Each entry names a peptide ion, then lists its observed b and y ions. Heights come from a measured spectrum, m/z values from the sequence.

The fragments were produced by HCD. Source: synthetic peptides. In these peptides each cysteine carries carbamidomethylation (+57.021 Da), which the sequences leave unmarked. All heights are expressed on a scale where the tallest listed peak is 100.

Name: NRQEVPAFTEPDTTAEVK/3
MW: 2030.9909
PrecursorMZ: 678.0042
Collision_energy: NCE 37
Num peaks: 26
147.113 13 y1
246.181 19 y2
264.630 4 b4^2+
271.151 6 b2
314.164 3 b5^2+
362.690 14 b6^2+
375.224 7 y3
399.210 26 b3
430.722 18 y8^2+
446.261 14 y4
471.743 3 b8^2+
522.267 3 b9^2+
528.253 82 b4
547.309 9 y5
627.321 100 b5
648.356 23 y6
724.374 2 b6
763.383 16 y7
795.411 64 b7
860.436 74 y8
942.479 17 b8
989.479 6 y9
1043.527 4 b9
1090.526 7 y10
1172.569 8 b10
1237.595 2 y11

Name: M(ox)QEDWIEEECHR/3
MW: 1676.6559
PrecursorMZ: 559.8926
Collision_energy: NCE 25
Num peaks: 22
175.119 8 y1
236.608 5 y3^2+
276.101 25 b2
301.129 6 y4^2+
312.178 7 y2
365.650 19 y5^2+
405.144 9 b3
430.172 41 y6^2+
472.209 17 y3
486.714 38 y7^2+
520.171 14 b4
579.753 24 y8^2+
601.251 26 y4
637.267 65 y9^2+
701.788 100 y10^2+
706.250 44 b5
730.294 44 y5
765.818 18 y11^2+
819.334 13 b6
859.336 58 y6
948.377 4 b7
972.420 5 y7

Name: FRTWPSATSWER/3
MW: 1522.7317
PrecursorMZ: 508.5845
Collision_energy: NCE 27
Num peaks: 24
175.119 11 y1
245.624 2 y3^2+
289.140 8 y4^2+
296.156 12 b4^2+
304.162 15 y2
339.664 12 y5^2+
344.682 18 b5^2+
388.198 14 b6^2+
405.224 6 b3
423.716 8 b7^2+
467.225 17 y8^2+
474.240 8 b8^2+
490.241 56 y3
577.273 89 y4
591.304 88 b4
678.321 100 y5
688.839 2 y11^2+
749.358 48 y6
775.389 27 b6
836.390 29 y7
846.426 35 b7
933.442 4 y8
947.473 4 b8
1034.505 2 b9

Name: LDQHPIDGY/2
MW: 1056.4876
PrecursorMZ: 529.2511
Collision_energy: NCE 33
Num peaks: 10
182.081 100 y1
239.103 36 y2
354.130 8 y3
438.714 4 b8^2+
494.236 8 b4
564.266 29 y5
591.289 3 b5
704.373 6 b6
819.400 4 b7
876.421 10 b8

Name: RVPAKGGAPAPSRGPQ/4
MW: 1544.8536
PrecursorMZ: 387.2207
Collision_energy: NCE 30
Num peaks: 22
147.076 4 y1
244.129 6 y2
256.177 36 b2
276.684 3 b5^2+
301.151 6 y3
305.195 2 b6^2+
321.172 50 y6^2+
333.706 4 b7^2+
369.224 100 b8^2+
415.911 1 b13^3+
417.751 6 b9^2+
424.267 28 b4
434.918 2 b14^3+
453.269 11 b10^2+
457.252 6 y4
544.284 46 y5
552.362 13 b5
609.383 2 b6
641.337 97 y6
666.405 2 b7
712.374 4 y7
737.442 5 b8

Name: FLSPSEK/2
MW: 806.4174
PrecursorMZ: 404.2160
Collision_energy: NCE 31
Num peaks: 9
147.113 40 y1
230.624 3 y4^2+
261.160 18 b2
276.155 15 y2
348.192 2 b3
363.187 20 y3
460.240 45 y4
547.272 100 y5
660.356 22 y6

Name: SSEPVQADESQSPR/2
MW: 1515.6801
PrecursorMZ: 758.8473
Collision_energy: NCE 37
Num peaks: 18
175.071 11 b2
175.119 5 y1
272.172 21 y2
304.114 4 b3
359.204 19 y3
401.167 5 b4
487.262 8 y4
500.235 21 b5
509.233 1 y9^2+
574.294 39 y5
607.294 10 y11^2+
628.294 1 b6
703.337 55 y6
818.364 57 y7
889.401 100 y8
1017.460 98 y9
1116.528 31 y10
1213.581 51 y11

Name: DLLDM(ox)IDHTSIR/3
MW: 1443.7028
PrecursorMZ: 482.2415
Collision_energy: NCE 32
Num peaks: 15
175.119 24 y1
229.118 69 b2
288.203 7 y2
307.174 14 y5^2+
364.688 10 y6^2+
375.235 21 y3
421.230 21 y7^2+
476.283 38 y4
494.748 45 y8^2+
552.261 100 y9^2+
608.803 83 y10^2+
613.342 66 y5
728.369 83 y6
841.453 41 y7
988.488 3 y8

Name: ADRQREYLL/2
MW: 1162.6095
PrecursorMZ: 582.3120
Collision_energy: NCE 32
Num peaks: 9
132.102 8 y1
245.186 8 y2
314.170 15 b5^2+
343.172 8 b3
378.691 23 b6^2+
460.223 15 b7^2+
489.280 100 y7^2+
516.765 15 b8^2+
821.452 15 y6

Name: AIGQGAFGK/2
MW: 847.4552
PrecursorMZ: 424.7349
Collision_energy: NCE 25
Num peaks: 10
185.128 19 b2
204.134 3 y2
242.150 2 b3
351.203 5 y3
389.216 6 y8^2+
422.240 1 y4
479.261 11 y5
607.320 4 y6
664.341 100 y7
777.425 2 y8

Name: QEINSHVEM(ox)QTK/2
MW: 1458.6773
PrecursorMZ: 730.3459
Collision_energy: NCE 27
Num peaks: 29
147.113 20 y1
248.160 35 y2
258.108 64 b2
371.193 36 b3
376.219 12 y3
444.716 11 y7^2+
485.235 12 b4
488.232 11 y8^2+
523.254 32 y4
542.740 6 b9^2+
545.253 39 y9^2+
572.267 6 b5
601.795 100 y10^2+
606.769 5 b10^2+
652.297 67 y5
657.293 15 b11^2+
666.317 27 y11^2+
709.326 20 b6
751.365 58 y6
808.395 26 b7
888.424 52 y7
937.437 14 b8
975.456 53 y8
1084.473 8 b9
1089.499 68 y9
1202.583 35 y10
1212.531 8 b10
1313.579 6 b11
1331.626 5 y11

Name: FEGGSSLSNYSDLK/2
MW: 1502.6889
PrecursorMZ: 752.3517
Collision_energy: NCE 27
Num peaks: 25
147.113 7 y1
260.197 14 y2
277.118 63 b2
334.140 12 b3
375.224 5 y3
391.161 6 b4
462.256 14 y4
478.193 5 b5
565.225 2 b6
614.296 9 y12^2+
625.319 10 y5
678.309 4 b7
678.818 7 y13^2+
739.362 16 y6
765.341 2 b8
826.394 59 y7
879.384 1 b9
939.478 23 y8
1026.510 32 y9
1042.448 2 b10
1113.542 15 y10
1170.564 15 y11
1227.585 100 y12
1244.507 4 b12
1356.628 6 y13